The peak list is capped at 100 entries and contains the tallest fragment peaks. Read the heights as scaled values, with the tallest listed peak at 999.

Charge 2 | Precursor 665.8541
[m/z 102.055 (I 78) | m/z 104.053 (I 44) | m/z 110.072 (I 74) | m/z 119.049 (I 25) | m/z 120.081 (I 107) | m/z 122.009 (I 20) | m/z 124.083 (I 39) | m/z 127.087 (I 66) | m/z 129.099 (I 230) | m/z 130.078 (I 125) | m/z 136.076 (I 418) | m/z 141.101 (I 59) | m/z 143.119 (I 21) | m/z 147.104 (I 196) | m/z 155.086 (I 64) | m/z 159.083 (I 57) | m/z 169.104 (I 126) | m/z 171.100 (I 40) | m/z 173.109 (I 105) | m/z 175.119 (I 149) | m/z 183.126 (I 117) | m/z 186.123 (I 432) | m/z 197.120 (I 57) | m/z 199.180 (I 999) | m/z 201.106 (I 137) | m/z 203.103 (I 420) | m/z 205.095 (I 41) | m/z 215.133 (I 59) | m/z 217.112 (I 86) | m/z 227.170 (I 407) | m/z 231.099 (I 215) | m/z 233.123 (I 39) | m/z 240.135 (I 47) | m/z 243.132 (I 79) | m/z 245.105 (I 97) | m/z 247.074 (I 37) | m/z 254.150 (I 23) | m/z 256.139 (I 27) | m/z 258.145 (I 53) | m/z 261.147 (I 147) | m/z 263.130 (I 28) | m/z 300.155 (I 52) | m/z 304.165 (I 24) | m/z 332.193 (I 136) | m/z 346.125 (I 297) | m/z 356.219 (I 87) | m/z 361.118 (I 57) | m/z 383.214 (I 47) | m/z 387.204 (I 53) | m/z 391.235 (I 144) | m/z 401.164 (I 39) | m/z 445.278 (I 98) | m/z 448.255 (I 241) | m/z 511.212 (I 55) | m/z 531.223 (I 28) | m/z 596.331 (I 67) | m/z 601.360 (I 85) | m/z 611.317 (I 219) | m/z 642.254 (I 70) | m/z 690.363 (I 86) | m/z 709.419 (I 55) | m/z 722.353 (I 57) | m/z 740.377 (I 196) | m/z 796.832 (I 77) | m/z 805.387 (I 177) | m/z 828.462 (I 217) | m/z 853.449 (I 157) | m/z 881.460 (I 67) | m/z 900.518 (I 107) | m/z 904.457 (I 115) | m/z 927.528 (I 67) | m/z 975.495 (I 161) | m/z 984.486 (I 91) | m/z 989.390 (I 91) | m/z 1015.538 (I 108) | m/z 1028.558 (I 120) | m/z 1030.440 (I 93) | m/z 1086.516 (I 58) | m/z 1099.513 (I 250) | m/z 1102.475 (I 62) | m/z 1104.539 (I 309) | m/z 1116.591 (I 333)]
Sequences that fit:
* LIEAVDNMLANK, probability 99%
PTMs: none
Bonds covered: 7 of 11
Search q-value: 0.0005
From protein: EH domain containing 4 (EHD4, F1NV47)
Peaks accounted for:
- 199.180: a(2)
- 1104.539: y(10)
- 805.387: y(7)
- 975.495: y(9)
- 332.193: y(3)
- 904.457: y(8)
- 445.278: y(4)
- 356.219: b(3)
- 690.363: y(6)
- 102.055: immonium E
- 361.118: internal-DNM
- 104.053: immonium M
Further peaks fit a co-eluting peptide: LDAQKPVVLC(+45.99)GDLNVAHR, charge 3, m/z 665.35; its peaks: y(1) 175.119, b(3) 300.155, y(3) 383.214, y(5) 596.331, y(8) 881.460

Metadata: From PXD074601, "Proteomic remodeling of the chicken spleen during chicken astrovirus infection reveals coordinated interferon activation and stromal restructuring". The sample was prepared from Gallus gallus. Recorded for this sample: strain: specific-pathogen-free White Leghorn; material: spleen; time: 4 days post-infection. Peptides were generated by digestion with trypsin. Instrument = Q Exactive.